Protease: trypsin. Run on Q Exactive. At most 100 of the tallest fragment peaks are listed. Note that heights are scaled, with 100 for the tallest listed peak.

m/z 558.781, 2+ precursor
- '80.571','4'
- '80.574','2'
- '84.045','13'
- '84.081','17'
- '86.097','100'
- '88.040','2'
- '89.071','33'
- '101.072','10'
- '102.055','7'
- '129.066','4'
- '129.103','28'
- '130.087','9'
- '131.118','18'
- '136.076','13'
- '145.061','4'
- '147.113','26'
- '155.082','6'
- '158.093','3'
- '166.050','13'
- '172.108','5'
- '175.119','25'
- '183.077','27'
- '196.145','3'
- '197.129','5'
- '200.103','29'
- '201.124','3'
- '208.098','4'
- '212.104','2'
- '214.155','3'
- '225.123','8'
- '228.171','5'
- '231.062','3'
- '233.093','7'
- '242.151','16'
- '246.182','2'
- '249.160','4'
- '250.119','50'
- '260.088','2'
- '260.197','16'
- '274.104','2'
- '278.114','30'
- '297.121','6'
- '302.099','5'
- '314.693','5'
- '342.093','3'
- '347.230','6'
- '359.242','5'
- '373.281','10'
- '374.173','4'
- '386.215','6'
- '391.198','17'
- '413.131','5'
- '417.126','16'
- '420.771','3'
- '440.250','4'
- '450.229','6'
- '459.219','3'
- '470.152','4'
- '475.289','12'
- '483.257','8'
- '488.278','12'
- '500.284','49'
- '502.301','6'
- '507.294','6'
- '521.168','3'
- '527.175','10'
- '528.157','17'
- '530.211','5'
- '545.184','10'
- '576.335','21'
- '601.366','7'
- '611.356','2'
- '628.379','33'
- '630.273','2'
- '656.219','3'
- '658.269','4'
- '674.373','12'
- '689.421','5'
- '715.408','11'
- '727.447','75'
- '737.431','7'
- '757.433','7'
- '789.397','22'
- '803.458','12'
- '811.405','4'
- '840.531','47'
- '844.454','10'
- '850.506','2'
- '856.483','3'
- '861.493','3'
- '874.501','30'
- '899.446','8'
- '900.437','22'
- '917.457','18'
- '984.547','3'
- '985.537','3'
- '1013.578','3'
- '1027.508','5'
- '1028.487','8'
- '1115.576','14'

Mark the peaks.
y1 +K = 147.113, y2 +L = 260.197, y3 +I = 373.281, y6 +DAD = 674.373, y7 +D = 789.397, y8 +Q = 917.457, b2 +AQ = 200.103, y1-H2O = 129.103, y1-NH3 = 130.087, y8-H2O = 899.446, y8-NH3 = 900.437, y8-H2O^2 = 450.229, y9-H2O = 1027.508, y9-NH3 = 1028.487, b2-NH3 = 183.077, a2 = 172.108, DDA internal = 302.099, DDAD internal = 417.126, Q-NH3 immonium = 84.045, K-NH3 immonium = 84.081, L/I immonium = 86.097, D immonium = 88.040, Q immonium = 101.072

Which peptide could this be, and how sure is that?
- AQQDDADILK (high, 99%)
Probable second peptide in the scan: NYIVKPLDR [z=2] - y1 = 175.119, b2 = 278.114, b3 = 391.198, y4 = 500.284, y5 = 628.379, y6 = 727.447, y7 = 840.531